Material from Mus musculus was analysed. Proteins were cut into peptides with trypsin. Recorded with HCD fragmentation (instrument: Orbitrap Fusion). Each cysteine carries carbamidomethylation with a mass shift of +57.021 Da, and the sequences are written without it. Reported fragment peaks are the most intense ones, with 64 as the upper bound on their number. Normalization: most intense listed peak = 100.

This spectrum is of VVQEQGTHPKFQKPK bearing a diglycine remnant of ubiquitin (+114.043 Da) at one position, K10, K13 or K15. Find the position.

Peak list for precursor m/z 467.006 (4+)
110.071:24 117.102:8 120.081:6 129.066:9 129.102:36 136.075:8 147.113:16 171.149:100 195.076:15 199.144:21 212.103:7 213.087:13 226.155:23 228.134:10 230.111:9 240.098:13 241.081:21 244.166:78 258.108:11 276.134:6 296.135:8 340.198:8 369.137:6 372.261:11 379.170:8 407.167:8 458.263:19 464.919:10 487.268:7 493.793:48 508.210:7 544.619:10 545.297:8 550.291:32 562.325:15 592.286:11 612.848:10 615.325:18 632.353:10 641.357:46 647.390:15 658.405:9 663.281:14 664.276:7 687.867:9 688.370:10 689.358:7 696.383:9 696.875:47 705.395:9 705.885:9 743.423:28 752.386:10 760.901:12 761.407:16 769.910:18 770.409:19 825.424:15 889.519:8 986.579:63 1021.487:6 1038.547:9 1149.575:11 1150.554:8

The signal assigned to y3 at 372.261 and y5 at 647.390 is compatible with K10 and not with K13. There is a fit between y1 at 147.113, y2 at 244.166 and y5 at 647.390 and K10, and none between y1 at 147.113, y2 at 244.166 and y5 at 647.390 and K15. It is on K10, making the peptide VVQEQGTHPK[GG]FQKPK.

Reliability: near certain, 99%
Assigned peaks: imm(H) (110.071); imm(F) (120.081); y1-H2O (129.102); y1 (147.113); a2 (171.149); b2 (199.144); y2-H2O (226.155); int(VQ) (228.134); int(QE-CO) (230.111); int(QE-H2O) (240.098); y2 (244.166); int(QE) (258.108); int(FQ) (276.134); int(GTH) (296.135); int(PK[GG]) (340.198); y3 (372.261); int(PK[GG]F) (487.268); y7 2+ (493.793); y8 2+ (562.325); y9 2+ (612.848); int(PK[GG]FQ) (615.325); y10-H2O 2+ (632.353); y10 2+ (641.357); y5 (647.390); y11-H2O 2+ (696.383); y11-NH3 2+ (696.875); y11 2+ (705.395); int(PK[GG]FQK) (743.423); y12-H2O 2+ (760.901); y12-H2O 2+ M+1 (761.407); y12 2+ (769.910); y12 2+ M+1 (770.409); y13-NH3 2+ (825.424); y6 (889.519); y7 (986.579)